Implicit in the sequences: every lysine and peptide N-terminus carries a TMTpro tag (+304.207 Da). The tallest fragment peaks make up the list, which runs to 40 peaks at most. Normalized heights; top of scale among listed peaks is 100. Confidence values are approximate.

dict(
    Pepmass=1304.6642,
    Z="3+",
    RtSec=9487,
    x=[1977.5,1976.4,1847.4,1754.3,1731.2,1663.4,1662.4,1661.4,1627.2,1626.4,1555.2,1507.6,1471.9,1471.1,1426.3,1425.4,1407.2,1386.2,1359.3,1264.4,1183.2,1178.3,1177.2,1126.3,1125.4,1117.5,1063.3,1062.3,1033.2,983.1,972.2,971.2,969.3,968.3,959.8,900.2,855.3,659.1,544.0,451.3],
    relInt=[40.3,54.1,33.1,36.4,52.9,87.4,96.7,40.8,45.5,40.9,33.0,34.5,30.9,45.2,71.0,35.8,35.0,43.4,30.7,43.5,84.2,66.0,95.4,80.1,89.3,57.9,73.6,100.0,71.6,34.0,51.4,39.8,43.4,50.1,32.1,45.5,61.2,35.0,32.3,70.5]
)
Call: GALIGALAGNNEYINAEGTN[Deamidated]EQTQDPSAQEVK (prob. 15%); or GALIGALAGNNEYINAEGTNEQTQDPSAQEVK at M+1 (prob. 15%); or GALIGALAGNNEYIN[Deamidated]AEGTNEQTQDPSAQEVK (prob. 15%); or GALIGALAGNN[Deamidated]EYINAEGTNEQTQDPSAQEVK (prob. 10%)
Neutral mass: 3910.971 Da
Fragment annotation (best match): 451.3 is y1; 1062.3 is y7; 1177.2 is y8; 1033.2 is y16(2+); 1264.4 is y20(2+); 1471.1 is y24(2+); 1627.2 is y28(2+); 659.1 is b4; 900.2 is b7; 1425.4 is b25(2+); 1731.2 is b31(2+); 1359.3 is b24-H2O(2+); 1063.3 is y7 M+1; 1178.3 is y8 M+1

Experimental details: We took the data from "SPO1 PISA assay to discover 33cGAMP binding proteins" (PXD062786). The sample was taken from Bacillus phage SPO1. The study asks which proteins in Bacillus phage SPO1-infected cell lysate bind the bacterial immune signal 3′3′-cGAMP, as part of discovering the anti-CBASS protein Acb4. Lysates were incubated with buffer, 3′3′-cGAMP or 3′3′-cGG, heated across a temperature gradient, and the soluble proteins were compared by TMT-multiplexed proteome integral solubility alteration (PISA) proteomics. Sample conditions: material: phage-infected cell lysate; extract: soluble protein after heat treatment (PISA); multiplexed conditions: buffer control, 3′3′-cGAMP 200 µM, 3′3′-cGG 200 µM; heat gradient 48–58 °C. The proteins had been digested by trypsin. Note that the data were acquired on Orbitrap Eclipse with CID fragmentation. The fragment scans are low resolution (about ±0.5 m/z).